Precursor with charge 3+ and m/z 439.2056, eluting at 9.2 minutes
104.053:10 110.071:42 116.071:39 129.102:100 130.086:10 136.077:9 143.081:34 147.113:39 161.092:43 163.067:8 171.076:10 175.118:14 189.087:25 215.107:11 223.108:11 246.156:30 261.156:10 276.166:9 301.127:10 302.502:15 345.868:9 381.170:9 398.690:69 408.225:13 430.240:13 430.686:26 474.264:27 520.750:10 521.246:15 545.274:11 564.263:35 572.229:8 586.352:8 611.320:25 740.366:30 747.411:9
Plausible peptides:
1. STSYHEHVEAR | very strong
Modifications: none
Precursor mass error: -0.2 ppm
Share of listed intensity explained: 38%
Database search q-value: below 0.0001
Stretches of unproven order: S1-T2, Y4-H5, V8-E9
Labelled peaks:
  110.071 Imm-H
  136.077 Imm-Y
  161.092 a2
  171.076 b2-H2O
  175.118 y1
  189.087 b2
  246.156 y2
  474.264 y4
  520.750 y8++
  564.263 y9++
  611.320 y5
  740.366 y6

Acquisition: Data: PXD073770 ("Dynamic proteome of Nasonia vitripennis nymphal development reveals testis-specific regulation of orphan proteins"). The sample originates from Nasonia vitripennis. Digestion protease: trypsin. Instrument = Q Exactive HF.